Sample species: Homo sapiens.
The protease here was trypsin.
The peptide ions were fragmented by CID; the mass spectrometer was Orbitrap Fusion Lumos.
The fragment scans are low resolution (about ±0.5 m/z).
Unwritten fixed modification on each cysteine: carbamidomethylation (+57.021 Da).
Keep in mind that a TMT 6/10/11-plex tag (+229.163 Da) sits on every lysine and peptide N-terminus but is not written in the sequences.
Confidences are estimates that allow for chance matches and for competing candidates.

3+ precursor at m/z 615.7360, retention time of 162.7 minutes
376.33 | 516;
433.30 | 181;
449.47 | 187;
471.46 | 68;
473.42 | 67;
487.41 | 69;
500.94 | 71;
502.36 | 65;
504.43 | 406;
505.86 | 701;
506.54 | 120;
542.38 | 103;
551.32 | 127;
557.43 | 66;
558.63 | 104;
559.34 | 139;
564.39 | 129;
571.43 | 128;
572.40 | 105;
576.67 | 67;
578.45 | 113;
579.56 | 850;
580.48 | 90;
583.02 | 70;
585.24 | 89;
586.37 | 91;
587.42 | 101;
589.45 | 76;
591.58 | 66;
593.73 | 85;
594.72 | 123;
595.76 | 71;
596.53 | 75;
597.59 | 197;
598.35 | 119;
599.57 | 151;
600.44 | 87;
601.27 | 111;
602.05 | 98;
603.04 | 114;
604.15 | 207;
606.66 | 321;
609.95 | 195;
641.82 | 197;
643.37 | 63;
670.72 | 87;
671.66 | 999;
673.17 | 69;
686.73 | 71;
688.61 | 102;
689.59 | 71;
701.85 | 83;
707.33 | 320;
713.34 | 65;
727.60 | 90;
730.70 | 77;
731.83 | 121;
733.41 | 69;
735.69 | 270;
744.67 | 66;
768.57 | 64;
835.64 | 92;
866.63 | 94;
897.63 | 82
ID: SLVALALIFAIQK (99%)
Molecular formula: C83[13C]8H155N17[15N]2O20
Calculated monoisotopic mass: 1844.1905 Da
Explained intensity: 44%
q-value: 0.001
Neutral mass: 1844.186 Da
Order not shown by the fragments: S1-L5, A6-L7, A10-I11
Peak labels: b11^2 (671.66) | b9^2 (579.56) | b8^2 (505.86) | y1 (376.33) | y2 (504.43) | b12^2 (735.69) | parent-H2O^3 (609.95) | b7^2 (449.47) | y4 (688.61) | y5 (835.64) | b7 (897.63) | b5 (713.34)